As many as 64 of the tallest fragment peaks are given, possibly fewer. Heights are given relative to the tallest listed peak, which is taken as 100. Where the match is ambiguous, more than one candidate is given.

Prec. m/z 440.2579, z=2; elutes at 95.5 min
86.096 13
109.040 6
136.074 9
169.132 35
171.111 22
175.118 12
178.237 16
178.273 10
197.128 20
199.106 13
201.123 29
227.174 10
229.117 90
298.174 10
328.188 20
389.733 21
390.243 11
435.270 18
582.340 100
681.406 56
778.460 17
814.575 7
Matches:
1) TPVFFLR (0.99)
Modifications: none
Calculated monoisotopic mass: 878.5014 Da
Precursor mass error: -0.2 ppm
Backbone bonds with an ion: 5 of 6
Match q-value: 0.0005
Measured neutral mass: 878.501 Da
Stretches of unproven order: F5-L6
Peaks accounted for:
86.096 13 imm. L/I
109.040 6 none
136.074 9 none
169.132 35 int(PV-CO)
171.111 22 a2
175.118 12 y1
178.237 16 none
178.273 10 none
197.128 20 int(PV)
199.106 13 b2
201.123 29 none
227.174 10 none
229.117 90 none
298.174 10 b3
328.188 20 none
389.733 21 y6(2+)
390.243 11 none
435.270 18 y3
582.340 100 y4
681.406 56 y5
778.460 17 y6
814.575 7 none

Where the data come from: enzyme=trypsin. The peptide ions were fragmented by HCD.